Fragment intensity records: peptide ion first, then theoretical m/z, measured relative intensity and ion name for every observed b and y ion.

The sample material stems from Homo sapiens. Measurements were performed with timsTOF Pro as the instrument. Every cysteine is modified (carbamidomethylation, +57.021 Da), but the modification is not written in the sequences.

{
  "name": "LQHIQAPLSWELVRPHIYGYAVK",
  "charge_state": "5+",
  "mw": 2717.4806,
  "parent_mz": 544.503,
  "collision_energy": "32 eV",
  "peak_mz": [269.155, 379.209, 480.282, 492.293, 524.285, 537.303, 620.352, 651.870, 691.389, 700.366, 708.412, 772.933, 813.451, 909.489, 966.031, 988.557, 1014.557, 1047.562, 1203.663, 1286.695],
  "intensity": [49, 66, 41, 92, 44, 43, 39, 100, 43, 60, 63, 84, 30, 13, 42, 63, 41, 35, 19, 24],
  "annotation": ["y5^2", "b3", "y4", "b4", "y9^2", "y5", "b5", "y11^2", "b6", "y6", "y12^2", "y13^2", "y7", "y15^2", "y16^2", "b9", "y17^2", "y9", "y10", "b22^2"]
}

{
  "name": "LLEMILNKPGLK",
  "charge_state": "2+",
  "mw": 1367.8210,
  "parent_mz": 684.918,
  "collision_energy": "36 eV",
  "peak_mz": [317.218, 356.218, 414.271, 487.258, 542.366, 600.343, 656.409, 713.427, 769.493, 827.470, 882.577, 1013.618, 1109.639, 1142.660],
  "intensity": [56, 90, 72, 74, 55, 45, 35, 45, 100, 49, 86, 59, 43, 53],
  "annotation": ["y3", "b3", "y4", "b4", "y5", "b5", "y6", "b6", "y7", "b7", "y8", "y9", "b10", "y10"]
}

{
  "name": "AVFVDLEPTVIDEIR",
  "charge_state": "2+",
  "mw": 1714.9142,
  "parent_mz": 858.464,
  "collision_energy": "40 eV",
  "peak_mz": [288.203, 318.181, 417.246, 417.250, 532.273, 532.277, 645.357, 645.361, 744.425, 774.403, 845.473, 871.456, 942.525, 1071.568, 1071.572, 1184.652, 1184.656, 1299.679, 1299.683, 1398.747, 1545.816],
  "intensity": [4, 16, 24, 11, 54, 40, 45, 53, 13, 28, 6, 2, 100, 48, 20, 21, 21, 33, 23, 6, 1],
  "annotation": ["y2", "b3", "y3", "b4", "y4", "b5", "y5", "b6", "y6", "b7", "y7", "b8", "y8", "y9", "b10", "y10", "b11", "y11", "b12", "y12", "y13"]
}

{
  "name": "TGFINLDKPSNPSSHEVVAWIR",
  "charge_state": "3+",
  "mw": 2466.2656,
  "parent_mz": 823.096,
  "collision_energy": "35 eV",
  "peak_mz": [306.145, 505.283, 533.272, 548.799, 640.841, 644.388, 743.456, 761.383, 789.905, 853.952, 872.499, 889.478, 911.466, 912.450, 968.008, 1009.558, 1025.029, 1081.571, 1096.590, 1155.105, 1183.616, 1183.622, 1187.605, 1280.675, 1371.690, 1481.750, 1578.802],
  "intensity": [28, 66, 17, 65, 100, 24, 34, 61, 66, 41, 37, 41, 66, 52, 49, 33, 43, 96, 19, 30, 35, 17, 50, 12, 25, 11, 5],
  "annotation": ["b3", "y8^2", "b5", "y9^2", "y11^2", "y5", "y6", "b7", "y14^2", "y15^2", "y7", "b8", "y16^2", "b17^2", "y17^2", "y8", "y18^2", "y19^2", "y9", "y20^2", "y21^2", "y10", "b11", "y11", "b13", "y13", "y14"]
}

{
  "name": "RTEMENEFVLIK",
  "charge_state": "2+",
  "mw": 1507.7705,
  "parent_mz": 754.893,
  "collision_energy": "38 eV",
  "peak_mz": [260.197, 373.281, 387.199, 472.349, 518.239, 619.418, 647.282, 761.325, 862.503, 890.367, 1037.436, 1122.586, 1136.504, 1249.588, 1251.629, 1362.672],
  "intensity": [61, 38, 45, 31, 32, 27, 53, 100, 36, 78, 49, 18, 50, 9, 28, 33],
  "annotation": ["y2", "y3", "b3", "y4", "b4", "y5", "b5", "b6", "y7", "b7", "b8", "y9", "b9", "b10", "y10", "b11"]
}

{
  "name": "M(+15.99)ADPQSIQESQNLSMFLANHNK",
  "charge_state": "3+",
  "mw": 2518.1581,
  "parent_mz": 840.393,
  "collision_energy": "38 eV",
  "peak_mz": [334.107, 559.218, 583.295, 759.334, 843.447, 887.393, 980.981, 1061.520, 1093.537],
  "intensity": [51, 55, 70, 47, 27, 49, 68, 72, 100],
  "annotation": ["b3", "b5", "y5", "b7", "y7", "b8", "y17^2", "y9", "y19^2"]
}

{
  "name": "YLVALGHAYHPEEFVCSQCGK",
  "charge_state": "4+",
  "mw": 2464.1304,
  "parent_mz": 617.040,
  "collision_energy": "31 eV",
  "peak_mz": [204.134, 277.155, 364.165, 376.223, 419.681, 492.223, 579.255, 739.286, 739.314, 740.865, 814.399, 838.355, 863.933, 953.404, 985.423, 988.525, 1009.946, 1045.465, 1114.466],
  "intensity": [83, 96, 63, 89, 74, 37, 55, 60, 36, 100, 46, 50, 45, 54, 37, 37, 41, 98, 83],
  "annotation": ["y2", "b2", "y3", "b3", "y7^2", "y4", "y5", "y6", "y12^2", "b13^2", "b14^2", "y7", "b15^2", "y16^2", "y8", "b9", "y17^2", "y18^2", "y9"]
}

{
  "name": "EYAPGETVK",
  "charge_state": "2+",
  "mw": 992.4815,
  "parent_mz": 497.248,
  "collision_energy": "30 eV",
  "peak_mz": [293.113, 347.229, 476.271, 533.293, 630.346, 701.383],
  "intensity": [45, 42, 29, 29, 100, 26],
  "annotation": ["b2", "y3", "y4", "y5", "y6", "y7"]
}

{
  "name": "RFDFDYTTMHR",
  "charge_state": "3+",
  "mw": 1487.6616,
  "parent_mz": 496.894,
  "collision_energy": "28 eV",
  "peak_mz": [312.178, 404.692, 419.204, 443.218, 544.266, 566.272, 645.314, 681.299, 808.377, 844.362, 923.404, 1046.458],
  "intensity": [38, 67, 59, 38, 22, 46, 44, 100, 41, 50, 21, 42],
  "annotation": ["y2", "y6^2", "b3", "y3", "y4", "b4", "y5", "b5", "y6", "b6", "y7", "b8"]
}

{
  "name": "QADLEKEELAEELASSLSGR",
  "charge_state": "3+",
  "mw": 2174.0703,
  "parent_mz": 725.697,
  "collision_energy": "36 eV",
  "peak_mz": [232.140, 315.130, 319.172, 428.214, 432.257, 460.246, 472.222, 519.289, 528.764, 557.257, 564.283, 606.321, 628.804, 677.358, 693.325, 749.867, 785.386, 790.442, 809.918, 814.394, 874.439, 919.484, 930.981, 943.437, 988.495, 1024.013, 1048.527, 1056.521, 1119.564, 1127.558, 1232.648, 1256.600, 1361.691, 1385.643, 1498.727],
  "intensity": [21, 9, 6, 4, 7, 8, 12, 10, 8, 13, 8, 62, 11, 100, 12, 9, 7, 54, 8, 4, 1, 27, 4, 11, 8, 4, 14, 5, 12, 5, 2, 5, 9, 5, 3],
  "annotation": ["y2", "b3", "y3", "b4", "y4", "y9^2", "b8^2", "y5", "b9^2", "b5", "b10^2", "y6", "b11^2", "y7", "b12^2", "b13^2", "b14^2", "y8", "y15^2", "b7", "y16^2", "y9", "y17^2", "b8", "y18^2", "y19^2", "y10", "b9", "y11", "b10", "y12", "b11", "y13", "b12", "b13"]
}

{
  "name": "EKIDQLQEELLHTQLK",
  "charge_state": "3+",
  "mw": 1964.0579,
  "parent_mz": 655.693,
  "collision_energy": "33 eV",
  "peak_mz": [258.145, 371.229, 388.255, 489.303, 555.811, 557.275, 614.314, 626.362, 676.383, 727.398, 739.446, 740.412, 789.412, 797.925, 852.530, 853.441, 854.467, 855.457, 981.573, 984.500, 1110.615],
  "intensity": [39, 57, 36, 37, 63, 62, 100, 68, 40, 39, 39, 47, 78, 47, 63, 45, 68, 43, 24, 49, 14],
  "annotation": ["b2", "b3", "y3", "y4", "y9^2", "b9^2", "b5", "y5", "y11^2", "b6", "y6", "y12^2", "b13^2", "y13^2", "y7", "b14^2", "y14^2", "b7", "y8", "b8", "y9"]
}

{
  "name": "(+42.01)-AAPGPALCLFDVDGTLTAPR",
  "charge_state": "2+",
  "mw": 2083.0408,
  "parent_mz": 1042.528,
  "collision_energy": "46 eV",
  "peak_mz": [507.256, 620.340, 830.437, 893.455, 929.505, 1044.532, 1191.600, 1304.684, 1464.715, 1577.799],
  "intensity": [100, 83, 57, 81, 57, 23, 85, 33, 21, 58],
  "annotation": ["b6", "b7", "y8", "b9", "y9", "y10", "y11", "y12", "y13", "y14"]
}

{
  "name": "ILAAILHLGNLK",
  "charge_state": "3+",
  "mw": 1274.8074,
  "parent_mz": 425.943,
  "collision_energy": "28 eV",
  "peak_mz": [260.197, 341.206, 369.250, 374.240, 431.261, 489.808, 544.345, 581.869, 681.404, 732.477, 794.488, 907.572, 978.609, 1016.625, 1049.647],
  "intensity": [26, 31, 34, 45, 47, 41, 16, 38, 100, 22, 45, 22, 15, 15, 29],
  "annotation": ["y2", "y6^2", "b4", "y3", "y4", "y9^2", "y5", "y11^2", "y6", "b7", "y7", "y8", "y9", "b10", "y10"]
}

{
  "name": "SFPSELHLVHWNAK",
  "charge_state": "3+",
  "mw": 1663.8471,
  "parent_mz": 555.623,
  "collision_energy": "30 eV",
  "peak_mz": [332.193, 518.272, 559.317, 655.331, 661.319, 667.338, 667.354, 715.881, 754.399, 798.378, 867.484, 1004.542, 1117.626],
  "intensity": [44, 100, 40, 53, 19, 32, 51, 56, 98, 27, 68, 29, 24],
  "annotation": ["y3", "y4", "y9^2", "y5", "b6", "b11^2", "y11^2", "y12^2", "y6", "b7", "y7", "y8", "y9"]
}